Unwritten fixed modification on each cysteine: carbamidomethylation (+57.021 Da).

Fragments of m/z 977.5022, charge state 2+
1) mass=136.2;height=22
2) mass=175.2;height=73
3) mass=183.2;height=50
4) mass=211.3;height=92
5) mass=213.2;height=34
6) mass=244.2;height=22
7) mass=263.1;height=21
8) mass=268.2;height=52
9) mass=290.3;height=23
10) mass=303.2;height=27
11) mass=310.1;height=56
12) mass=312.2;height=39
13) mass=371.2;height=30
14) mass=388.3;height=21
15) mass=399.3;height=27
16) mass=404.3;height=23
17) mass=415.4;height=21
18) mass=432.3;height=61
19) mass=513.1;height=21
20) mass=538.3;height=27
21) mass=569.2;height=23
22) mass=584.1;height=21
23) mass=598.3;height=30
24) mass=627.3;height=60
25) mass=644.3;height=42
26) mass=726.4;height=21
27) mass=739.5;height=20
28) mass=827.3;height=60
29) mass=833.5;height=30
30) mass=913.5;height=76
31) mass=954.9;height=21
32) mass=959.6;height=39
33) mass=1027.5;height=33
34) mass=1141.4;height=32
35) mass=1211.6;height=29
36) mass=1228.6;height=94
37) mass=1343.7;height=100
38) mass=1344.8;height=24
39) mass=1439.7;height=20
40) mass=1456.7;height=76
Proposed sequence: TSPLVLDSNTVTQGHTAGR
Confidence: 0.99
Precursor error: -0.9 ppm
Explained intensity: 47%
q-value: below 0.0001
Neutral mass: 1952.990 Da
Stretches of unproven order: T1-L4, T10-V11, T12-Q13, G14-H15, A17-G18
Explained peaks: 175.2 (y1), 268.2 (b3-H2O), 303.2 (y3), 371.2 (a4), 399.3 (b4), 404.3 (y4), 598.3 (y6), 726.4 (y7 or b7), 827.3 (y8), 1027.5 (y10), 1141.4 (y11), 1211.6 (b12-NH3 or y12-NH3), 1228.6 (y12), 1343.7 (y13), 1344.8 (y13 13C), 1439.7 (y14-NH3), 1456.7 (y14)

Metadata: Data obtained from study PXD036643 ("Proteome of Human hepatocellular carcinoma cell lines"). The sample comes from Homo sapiens. Sample details: run type: fraction series; strain: HCCLM3; material: cultured cells; health: hepatocellular carcinoma; medium: DMEM with 10% fetal bovine serum; extract: whole-cell lysate tryptic peptides, high-pH reversed-phase fractionated; fraction: 4. Peptides were produced with trypsin as the protease. Spectra were recorded on Q Exactive HF using HCD fragmentation. The fragment scans are low resolution (about ±0.5 m/z).